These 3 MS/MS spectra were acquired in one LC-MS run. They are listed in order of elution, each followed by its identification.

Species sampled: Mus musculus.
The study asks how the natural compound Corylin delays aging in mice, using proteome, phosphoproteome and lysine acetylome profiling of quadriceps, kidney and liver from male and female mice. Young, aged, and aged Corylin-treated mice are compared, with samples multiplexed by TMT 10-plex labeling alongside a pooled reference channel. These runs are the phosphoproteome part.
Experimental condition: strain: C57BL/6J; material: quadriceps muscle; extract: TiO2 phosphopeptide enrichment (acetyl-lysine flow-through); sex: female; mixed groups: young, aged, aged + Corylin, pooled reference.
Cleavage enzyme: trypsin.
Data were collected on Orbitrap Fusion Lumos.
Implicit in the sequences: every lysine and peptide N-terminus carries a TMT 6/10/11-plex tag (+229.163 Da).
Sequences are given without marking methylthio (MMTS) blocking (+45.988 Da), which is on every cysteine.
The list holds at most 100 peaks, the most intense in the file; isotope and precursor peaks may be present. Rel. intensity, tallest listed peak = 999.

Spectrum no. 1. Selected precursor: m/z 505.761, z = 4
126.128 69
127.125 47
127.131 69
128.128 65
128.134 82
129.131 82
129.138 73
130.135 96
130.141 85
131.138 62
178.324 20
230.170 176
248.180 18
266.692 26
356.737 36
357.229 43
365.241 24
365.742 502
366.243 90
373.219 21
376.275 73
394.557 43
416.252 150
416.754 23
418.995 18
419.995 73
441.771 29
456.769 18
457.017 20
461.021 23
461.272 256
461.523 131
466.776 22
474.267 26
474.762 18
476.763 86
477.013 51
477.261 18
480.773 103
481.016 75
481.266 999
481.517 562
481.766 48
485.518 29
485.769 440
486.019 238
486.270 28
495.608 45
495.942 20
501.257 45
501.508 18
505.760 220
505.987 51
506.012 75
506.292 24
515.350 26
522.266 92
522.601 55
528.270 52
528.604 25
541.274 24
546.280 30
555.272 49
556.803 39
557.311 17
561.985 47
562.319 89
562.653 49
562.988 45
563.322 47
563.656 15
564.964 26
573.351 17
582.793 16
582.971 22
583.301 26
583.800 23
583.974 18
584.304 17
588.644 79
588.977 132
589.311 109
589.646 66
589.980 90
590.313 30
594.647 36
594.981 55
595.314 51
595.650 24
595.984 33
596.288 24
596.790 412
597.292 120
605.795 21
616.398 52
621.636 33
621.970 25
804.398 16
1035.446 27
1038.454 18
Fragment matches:
* 376.275 = y1 +K
* 266.692 = y2(2+) +R
* 365.742 = y4(2+) +PT
* 416.252 = b3(2+) +EKD
* 480.773 = b4(2+) +E
* 555.272 = b5(2+) +C
* 515.350 = y2-NH3
* 616.398 = y3-NH3
* 356.737 = y4-H2O(2+)
* 357.229 = y4-NH3(2+)
* 546.280 = y7-H3PO4(2+)
* 596.790 = b6-H3PO4(2+)
* 481.266 = prec-H3PO4(4+)
* 501.257 = prec-H2O(4+)
* 501.508 = prec-NH3(4+)
* 505.760 = prec(4+)
* 230.170 = cleaved tag
* 126.128 = reporter ion
* 127.125 = reporter ion
* 127.131 = reporter ion
* 128.128 = reporter ion
* 128.134 = reporter ion
* 129.131 = reporter ion
* 129.138 = reporter ion
* 130.135 = reporter ion
* 130.141 = reporter ion
* 131.138 = reporter ion
* 366.243 = y4(2+) isotope
* 416.754 = b3(2+) isotope
* 481.517 = prec-H3PO4(4+) isotope
* 481.766 = prec-H3PO4(4+) 2nd isotope
* 506.012 = prec(4+) isotope
* 597.292 = b6-H3PO4(2+) isotope
Candidates:
- EKDECT(+79.97)PTRK, 0.99
Bond coverage: 6 of 9; Source protein: U2 snRNP-associated SURP motif-containing protein (U2surp, Q6NV83); Position in protein: 914-923; Order not fixed by the main ion series: E1-D3, P7-T8

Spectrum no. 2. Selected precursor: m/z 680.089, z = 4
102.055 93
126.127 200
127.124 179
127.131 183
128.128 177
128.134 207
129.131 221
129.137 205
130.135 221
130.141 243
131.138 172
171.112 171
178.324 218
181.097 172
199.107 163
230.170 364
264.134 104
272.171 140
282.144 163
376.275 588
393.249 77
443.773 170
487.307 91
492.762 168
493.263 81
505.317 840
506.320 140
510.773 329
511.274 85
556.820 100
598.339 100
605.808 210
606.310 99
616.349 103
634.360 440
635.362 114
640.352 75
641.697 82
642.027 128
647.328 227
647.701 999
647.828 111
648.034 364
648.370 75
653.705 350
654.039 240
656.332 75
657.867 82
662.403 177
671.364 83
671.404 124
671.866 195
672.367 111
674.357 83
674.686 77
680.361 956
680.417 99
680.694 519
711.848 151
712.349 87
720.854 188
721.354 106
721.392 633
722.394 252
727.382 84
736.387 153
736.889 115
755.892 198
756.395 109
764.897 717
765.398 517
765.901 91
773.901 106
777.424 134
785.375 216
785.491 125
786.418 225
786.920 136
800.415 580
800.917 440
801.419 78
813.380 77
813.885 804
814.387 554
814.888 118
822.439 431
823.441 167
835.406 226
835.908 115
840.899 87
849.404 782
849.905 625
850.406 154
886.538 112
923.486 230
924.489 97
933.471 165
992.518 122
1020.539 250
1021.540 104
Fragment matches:
* 376.275 = y1 +K
* 505.317 = y2 +E
* 634.360 = y3 +E
* 721.392 = y4 +S
* 822.439 = y5 +T
* 923.486 = y6 +T
* 1020.539 = y7 +P
* 510.773 = y7(2+)
* 492.762 = b4(2+)
* 605.808 = b6(2+) +PE
* 656.332 = b7(2+) +T
* 720.854 = b8(2+) +E
* 785.375 = b9(2+) +E
* 813.885 = b10(2+) +G
* 849.404 = b11(2+) +A
* 487.307 = y2-H2O
* 616.349 = y3-H2O
* 785.491 = b3-H3PO4
* 393.249 = b3-H3PO4(2+)
* 886.538 = b4-H3PO4
* 443.773 = b4-H3PO4(2+)
* 556.820 = b6-H3PO4(2+)
* 647.328 = b7-H2O(2+)
* 671.866 = b8-H3PO4(2+)
* 711.848 = b8-H2O(2+)
* 736.387 = b9-H3PO4(2+)
* 764.897 = b10-H3PO4(2+)
* 800.415 = b11-H3PO4(2+)
* 171.112 = int TP-CO
* 181.097 = int TP-H2O
* 199.107 = int TP
* 102.055 = imm E
* 230.170 = cleaved tag
* 126.127 = reporter ion
* 127.124 = reporter ion
* 127.131 = reporter ion
* 128.128 = reporter ion
* 128.134 = reporter ion
* 129.131 = reporter ion
* 129.137 = reporter ion
* 130.135 = reporter ion
* 130.141 = reporter ion
* 131.138 = reporter ion
* 493.263 = b4(2+) isotope
* 506.320 = y2 isotope
* 511.274 = y7(2+) isotope
* 606.310 = b6(2+) isotope
* 635.362 = y3 isotope
* 647.828 = b7-H2O(2+) isotope
* 672.367 = b8-H3PO4(2+) isotope
* 712.349 = b8-H2O(2+) isotope
* 721.354 = b8(2+) isotope
* 722.394 = y4 isotope
* 736.889 = b9-H3PO4(2+) isotope
* 765.398 = b10-H3PO4(2+) isotope
* 765.901 = b10-H3PO4(2+) 2nd isotope
* 800.917 = b11-H3PO4(2+) isotope
* 801.419 = b11-H3PO4(2+) 2nd isotope
* 814.387 = b10(2+) isotope
* 814.888 = b10(2+) 2nd isotope
* 823.441 = y5 isotope
* 849.905 = b11(2+) isotope
* 850.406 = b11(2+) 2nd isotope
* 924.489 = y6 isotope
* 1021.540 = y7 isotope
Candidates:
- KES(+79.97)TPETEEGAPTTSEEK, 0.90
- KEST(+79.97)PETEEGAPTTSEEK, 0.05
The fragments leave the site open.
Bond coverage: 13 of 17; Source protein: Small muscular protein (Smpx, Q9DC77); Position in protein: 34-51; Order not fixed by the main ion series: K1-T4, P5-E6

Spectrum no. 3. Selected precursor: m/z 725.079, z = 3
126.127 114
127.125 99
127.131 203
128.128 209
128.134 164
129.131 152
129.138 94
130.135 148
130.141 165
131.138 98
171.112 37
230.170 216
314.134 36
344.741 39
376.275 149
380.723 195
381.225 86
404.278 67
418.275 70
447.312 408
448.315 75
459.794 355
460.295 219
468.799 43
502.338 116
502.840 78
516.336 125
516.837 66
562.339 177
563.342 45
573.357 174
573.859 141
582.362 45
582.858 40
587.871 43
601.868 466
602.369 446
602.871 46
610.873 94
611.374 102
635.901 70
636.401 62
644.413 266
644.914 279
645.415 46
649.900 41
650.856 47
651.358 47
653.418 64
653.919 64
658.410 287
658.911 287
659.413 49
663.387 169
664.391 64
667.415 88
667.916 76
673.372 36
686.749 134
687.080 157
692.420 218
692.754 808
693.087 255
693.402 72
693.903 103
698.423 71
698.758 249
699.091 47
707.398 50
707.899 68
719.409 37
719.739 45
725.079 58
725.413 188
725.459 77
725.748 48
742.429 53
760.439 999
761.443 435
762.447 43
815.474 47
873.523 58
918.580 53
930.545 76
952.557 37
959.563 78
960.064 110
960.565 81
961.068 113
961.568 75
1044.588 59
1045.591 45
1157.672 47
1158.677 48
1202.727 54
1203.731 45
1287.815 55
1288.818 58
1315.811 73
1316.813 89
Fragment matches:
* 376.275 = y1 +K
* 447.312 = y2 +A
* 562.339 = y3 +D
* 663.387 = y4 +T
* 760.439 = y5 +P
* 380.723 = y5(2+)
* 873.523 = y6 +L
* 930.545 = y7 +G
* 1044.588 = y8 +N
* 1157.672 = y9 +I
* 344.741 = b2(2+) +TK
* 418.275 = b3(2+) +F
* 650.856 = b7(2+)
* 707.398 = b8(2+) +L
* 742.429 = y5-H2O
* 918.580 = b4-H3PO4
* 459.794 = b4-H3PO4(2+)
* 516.336 = b5-H3PO4(2+)
* 573.357 = b6-H3PO4(2+)
* 1202.727 = b7-H3PO4
* 601.868 = b7-H3PO4(2+)
* 1315.811 = b8-H3PO4
* 658.410 = b8-H3PO4(2+)
* 692.420 = prec-H3PO4(3+)
* 719.409 = prec-NH3(3+)
* 725.079 = prec(3+)
* 171.112 = int GL
* 314.134 = int PTD
* 230.170 = cleaved tag
* 126.127 = reporter ion
* 127.125 = reporter ion
* 127.131 = reporter ion
* 128.128 = reporter ion
* 128.134 = reporter ion
* 129.131 = reporter ion
* 129.138 = reporter ion
* 130.135 = reporter ion
* 130.141 = reporter ion
* 131.138 = reporter ion
* 381.225 = y5(2+) isotope
* 448.315 = y2 isotope
* 460.295 = b4-H3PO4(2+) isotope
* 516.837 = b5-H3PO4(2+) isotope
* 563.342 = y3 isotope
* 573.859 = b6-H3PO4(2+) isotope
* 602.369 = b7-H3PO4(2+) isotope
* 602.871 = b7-H3PO4(2+) 2nd isotope
* 651.358 = b7(2+) isotope
* 658.911 = b8-H3PO4(2+) isotope
* 659.413 = b8-H3PO4(2+) 2nd isotope
* 664.391 = y4 isotope
* 707.899 = b8(2+) isotope
* 719.739 = prec-NH3(3+) isotope
* 761.443 = y5 isotope
* 762.447 = y5 2nd isotope
* 1045.591 = y8 isotope
* 1158.677 = y9 isotope
* 1203.731 = b7-H3PO4 isotope
* 1316.813 = b8-H3PO4 isotope
Candidates:
- TKFT(+79.97)INGLPTDAK, 0.99
Bond coverage: 11 of 12; Source protein: Myosin-binding protein C, slow-type (Mybpc1, A0A571BEN1); Position in protein: 762-774; Order not fixed by the main ion series: T1-K2